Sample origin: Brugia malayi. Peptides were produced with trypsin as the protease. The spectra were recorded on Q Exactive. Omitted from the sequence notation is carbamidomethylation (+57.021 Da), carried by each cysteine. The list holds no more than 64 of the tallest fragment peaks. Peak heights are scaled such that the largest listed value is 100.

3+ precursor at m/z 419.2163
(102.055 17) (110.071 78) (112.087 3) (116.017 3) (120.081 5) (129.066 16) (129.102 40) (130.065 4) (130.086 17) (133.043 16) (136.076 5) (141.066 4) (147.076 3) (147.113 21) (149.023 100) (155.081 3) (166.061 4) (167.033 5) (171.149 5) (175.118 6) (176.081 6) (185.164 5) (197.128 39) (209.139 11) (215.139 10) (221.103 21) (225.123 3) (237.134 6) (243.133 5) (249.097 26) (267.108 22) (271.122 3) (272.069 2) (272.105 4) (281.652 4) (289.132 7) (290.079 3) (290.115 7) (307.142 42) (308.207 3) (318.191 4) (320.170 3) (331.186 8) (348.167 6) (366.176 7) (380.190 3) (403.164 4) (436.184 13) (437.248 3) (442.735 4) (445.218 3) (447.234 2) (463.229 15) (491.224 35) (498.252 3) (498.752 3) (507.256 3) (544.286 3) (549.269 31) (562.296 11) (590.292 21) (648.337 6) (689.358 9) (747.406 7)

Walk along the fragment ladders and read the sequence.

The neutral mass of the precursor (m/z 419.2163, 3+) is 1254.627 Da.

y series, C-terminal end first, starting from the mass of water plus a proton (19.018):
y1 147.113: +128.095 = K
y2 307.142: +160.029 = C(+57.02)
y3 436.184: +129.042 = E
y4 549.269: +113.085 = L/I
y5 648.337: +99.068 = V
y6 747.406: +99.069 = V
From the end of the y ladder to the whole peptide (MH+): 508.23 = a gap of unknown composition

Partial sequence: [gap 508.23]VVLECK. L stands for leucine or isoleucine, which have the same mass.

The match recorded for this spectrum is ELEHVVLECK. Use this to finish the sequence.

The gap of 508.23 is ELEH, calculated 508.228.
Whole peptide: calculated 1254.628 Da, measured 1254.627.

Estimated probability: 99%
Annotated peaks: [(102.055, "a1"), (110.071, "immonium H"), (129.102, "y1-H2O"), (130.086, "y1-NH3"), (133.043, "immonium C(cam)"), (147.113, "y1"), (209.139, "int HV-CO"), (215.139, "a2"), (225.123, "b2-H2O"), (237.134, "int HV"), (243.133, "b2"), (249.097, "int EH-H2O"), (267.108, "int EH"), (272.069, "int EC-H2O"), (289.132, "y2-H2O"), (290.079, "int EC"), (290.115, "y2-NH3"), (307.142, "y2"), (348.167, "int EHV-H2O"), (366.176, "int EHV"), (380.190, "int LEH"), (403.164, "int LEC"), (436.184, "y3"), (442.735, "y7^2"), (491.224, "b4-H2O"), (498.252, "y8-H2O^2"), (498.752, "y8-H2O^2 M+1"), (507.256, "y8^2"), (549.269, "y4"), (590.292, "b5-H2O"), (648.337, "y5"), (689.358, "b6-H2O"), (747.406, "y6")]